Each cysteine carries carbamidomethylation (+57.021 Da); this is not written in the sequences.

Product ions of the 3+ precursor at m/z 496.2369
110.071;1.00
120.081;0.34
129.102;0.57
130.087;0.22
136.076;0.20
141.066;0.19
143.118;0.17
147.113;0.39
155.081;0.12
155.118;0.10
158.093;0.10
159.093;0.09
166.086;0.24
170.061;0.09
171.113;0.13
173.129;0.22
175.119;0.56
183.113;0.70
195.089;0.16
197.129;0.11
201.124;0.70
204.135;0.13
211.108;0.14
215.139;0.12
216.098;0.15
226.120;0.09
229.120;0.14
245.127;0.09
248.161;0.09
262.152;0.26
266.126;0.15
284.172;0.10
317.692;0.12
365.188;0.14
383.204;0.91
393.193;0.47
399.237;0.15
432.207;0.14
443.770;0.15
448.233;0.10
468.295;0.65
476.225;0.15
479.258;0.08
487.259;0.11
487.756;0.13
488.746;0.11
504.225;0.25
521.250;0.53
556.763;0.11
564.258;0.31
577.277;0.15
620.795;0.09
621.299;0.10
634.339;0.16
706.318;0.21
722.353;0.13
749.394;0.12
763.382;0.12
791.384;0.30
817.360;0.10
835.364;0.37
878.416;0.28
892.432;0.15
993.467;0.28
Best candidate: EVAGHTEQ[+0.9840]LQMSR
Confidence: firm
Modified residues: deamidation on Q8
Share of listed intensity explained: 45%
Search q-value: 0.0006
Organism: Homo sapiens
Observed mass: 1485.689 Da
What each peak is: 110.071 = immonium H | 143.118 = internal VA-CO | 158.093 = y1-NH3 | 171.113 = internal VA | 175.119 = y1 | 195.089 = internal GH | 201.124 = a2 | 211.108 = b2-H2O | 229.120 = b2 | 245.127 = y2-NH3 | 262.152 = y2 | 266.126 = internal AGH | 393.193 = y3 | 476.225 = b5-H2O | 504.225 = y4-NH3 | 521.250 = y4 | 556.763 = y9-H2O 2+ | 577.277 = b6-H2O | 620.795 = y11-H2O 2+ | 621.299 = y11-H2O 2+ iso1 | 634.339 = y5 | 706.318 = b7-H2O | 763.382 = y6 | 835.364 = b8-H2O | 892.432 = y7 | 993.467 = y8

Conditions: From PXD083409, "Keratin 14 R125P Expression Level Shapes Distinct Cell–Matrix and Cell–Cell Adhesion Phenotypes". Organism(s): Homo sapiens. The sample: material: integrin adhesion complexes from keratinocytes; time: 72 h culture; extract: DTBP-crosslinked integrin adhesion complex isolation, in-gel trypsin digestion. Digested with trypsin. Mass spectrometer: Q Exactive HF.